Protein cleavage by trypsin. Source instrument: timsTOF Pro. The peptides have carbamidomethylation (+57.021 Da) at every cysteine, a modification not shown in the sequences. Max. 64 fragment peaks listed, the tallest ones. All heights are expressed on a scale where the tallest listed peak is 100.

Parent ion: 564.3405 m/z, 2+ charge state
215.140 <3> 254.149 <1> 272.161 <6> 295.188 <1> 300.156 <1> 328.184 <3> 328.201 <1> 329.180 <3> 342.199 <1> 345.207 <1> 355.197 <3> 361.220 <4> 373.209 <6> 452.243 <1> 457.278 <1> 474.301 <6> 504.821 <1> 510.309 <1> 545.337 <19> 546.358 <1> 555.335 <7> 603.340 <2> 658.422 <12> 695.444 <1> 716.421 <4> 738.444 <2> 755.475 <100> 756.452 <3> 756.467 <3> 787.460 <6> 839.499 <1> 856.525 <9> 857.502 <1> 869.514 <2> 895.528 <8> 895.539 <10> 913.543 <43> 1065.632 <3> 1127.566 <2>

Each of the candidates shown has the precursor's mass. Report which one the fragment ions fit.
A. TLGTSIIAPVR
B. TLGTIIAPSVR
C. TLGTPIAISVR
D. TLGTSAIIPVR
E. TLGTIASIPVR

Candidate C.

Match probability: 99%
Ion assignments: 215.140: b2 | 254.149: b3-H2O | 272.161: b3 | 355.197: b4-H2O | 361.220: y3 | 373.209: b4 | 452.243: b5-H2O | 457.278: y9^2 | 474.301: y4 | 504.821: y10-H2O^2 | 545.337: y5 | 555.335: p-H2O^2 | 658.422: y6 | 738.444: y7-NH3 | 755.475: y7 | 839.499: y8-NH3 | 856.525: y8 | 895.539: y9-H2O | 913.543: y9